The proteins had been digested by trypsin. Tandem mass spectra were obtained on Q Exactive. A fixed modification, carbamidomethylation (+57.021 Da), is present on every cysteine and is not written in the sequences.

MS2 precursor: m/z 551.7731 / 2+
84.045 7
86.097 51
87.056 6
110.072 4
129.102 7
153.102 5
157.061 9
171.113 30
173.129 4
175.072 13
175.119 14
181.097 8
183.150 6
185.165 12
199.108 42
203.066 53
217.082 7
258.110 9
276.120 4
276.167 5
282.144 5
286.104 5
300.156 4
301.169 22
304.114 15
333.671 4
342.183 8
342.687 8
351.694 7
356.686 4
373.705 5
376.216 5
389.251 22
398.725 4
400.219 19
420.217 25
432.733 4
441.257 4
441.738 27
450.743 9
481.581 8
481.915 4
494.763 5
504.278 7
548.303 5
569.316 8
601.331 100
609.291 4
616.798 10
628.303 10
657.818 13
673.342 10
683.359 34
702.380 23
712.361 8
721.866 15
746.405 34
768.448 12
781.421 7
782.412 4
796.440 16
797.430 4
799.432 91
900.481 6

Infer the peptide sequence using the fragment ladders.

In neutral form, the 2+ precursor at m/z 551.7731 has a mass of 1101.532 Da.

Here is the y series, read from the C-terminus and starting from water plus a proton (19.018):
y1 175.119: +156.101 = R
y2 276.167: +101.048 = T
y3 389.251: +113.084 = L/I
y4 504.278: +115.027 = D
y5 601.331: +97.053 = P
y6 702.380: +101.049 = T
y7 799.432: +97.052 = P
y8 900.481: +101.049 = T
Subtract the last y ion from the whole peptide (MH+): 202.06 = a gap consistent with A + M, or D + S

Starting from a proton (1.007), the b series reads from the N-terminus:
b2 203.066: +202.059 = a gap consistent with A + M, or D + S
b3 304.114: +101.048 = T

These steps get as far as {202.059}TPTPDLTR, leaving the gaps open. Read L as L or I.

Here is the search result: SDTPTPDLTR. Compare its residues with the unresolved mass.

- SD: calculated 202.059, observed 202.059
Peptide mass: 1101.530 Da (calculated).

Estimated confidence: 0.99
Fragment ions: 601.331 y5, 799.432 y7, 203.066 b2, 86.097 Imm-L/I, 199.108 int(TP), 171.113 int(TP-CO), 441.738 y8-H2O^2, 702.380 y6, 301.169 y5^2, 389.251 y3, 400.219 y7^2, 304.114 b3, 175.119 y1, 175.072 a2, 450.743 y8^2, 342.687 y6-H2O^2, 181.097 int(TP-H2O), 351.694 y6^2, 504.278 y4, 781.421 y7-H2O, 217.082 int(DT), 900.481 y8, 276.167 y2, 286.104 b3-H2O, 282.144 int(TPT-H2O), 276.120 a3, 782.412 y7-NH3, 300.156 int(TPT)